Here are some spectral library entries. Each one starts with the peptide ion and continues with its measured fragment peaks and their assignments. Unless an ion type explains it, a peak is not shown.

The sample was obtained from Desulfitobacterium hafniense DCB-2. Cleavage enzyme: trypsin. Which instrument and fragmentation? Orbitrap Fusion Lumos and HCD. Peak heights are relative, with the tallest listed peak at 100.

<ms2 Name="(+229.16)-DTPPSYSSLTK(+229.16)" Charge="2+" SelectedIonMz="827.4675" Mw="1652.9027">
<mz_values>185.094 230.172 282.148 345.201 374.227 376.280 418.254 428.239 446.250 477.328 499.277 525.293 590.414 604.846 677.447 727.390 764.478 862.462 890.452 927.544 977.483 996.565 1014.576 1111.631 1177.605 1208.683 1278.644 1309.734</mz_values>
<intensity_values>9 100 11 81 10 47 52 9 55 32 18 12 20 25 22 15 33 8 13 13 10 10 14 49 8 60 9 17</intensity_values>
<ion>"int(PS)" "intact tag" "int(PPS)" "b1" "y5-NH3 2+" "y1" "a2" "b2-H2O" "b2" "y2" "y7-NH3 2+" "b3-H2O" "y3" "y9 2+" "y4" "b5" "y5" "a6" "b6" "y6" "b7" "y7-H2O" "y7" "y8" "b9" "y9" "b10" "y10"</ion>
</ms2>
Certainty: 0.99

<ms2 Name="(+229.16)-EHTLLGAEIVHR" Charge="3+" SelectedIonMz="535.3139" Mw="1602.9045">
<mz_values>110.072 175.120 230.172 248.642 258.111 290.161 295.154 299.166 312.181 346.704 355.709 359.216 371.196 394.223 411.250 440.762 468.282 496.277 524.335 569.330 579.314 597.325 653.378 710.410 724.415 764.412 781.437 894.522 1007.607</mz_values>
<intensity_values>15 33 6 31 8 49 15 61 13 11 10 22 8 7 19 9 9 55 26 6 24 46 21 18 17 7 100 51 7</intensity_values>
<ion>"imm(H)" "y1" "intact tag" "b2 2+" "int(GAE)" "b3-H2O 2+" "y2-NH3" "b3 2+" "y2" "b4-H2O 2+" "b4 2+" "b1" "int(LGAE)" "y3-NH3" "y3" "b6 2+" "a2" "b2" "y4" "a3" "b3-H2O" "b3" "y5" "b4" "y6" "y7-NH3" "y7" "y8" "y9"</ion>
</ms2>
Certainty: 0.99

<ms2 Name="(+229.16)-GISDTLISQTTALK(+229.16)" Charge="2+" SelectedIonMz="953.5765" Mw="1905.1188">
<mz_values>230.172 259.199 287.194 372.284 376.279 400.280 459.316 487.314 489.364 560.402 602.341 661.450 675.394 685.377 703.388 762.499 788.477 816.473 890.554 901.565 929.557 977.589 998.582 1016.591 1090.675 1126.635 1144.653 1203.755 1304.811 1318.758 1328.738 1346.745</mz_values>
<intensity_values>100 9 26 24 62 23 8 13 22 25 94 15 9 8 41 15 20 71 10 9 55 38 8 21 26 9 11 9 10 7 8 7</intensity_values>
<ion>"intact tag" "a1" "b1" "a2" "y1" "b2" "a3" "b3" "y2" "y3" "b4" "y4" "a5" "b5-H2O" "b5" "y5" "a6" "b6" "y6" "a7" "b7" "y7" "b8-H2O" "b8" "y8" "b9-H2O" "b9" "y9" "y10" "a11" "b11-H2O" "b11"</ion>
</ms2>
Certainty: 0.99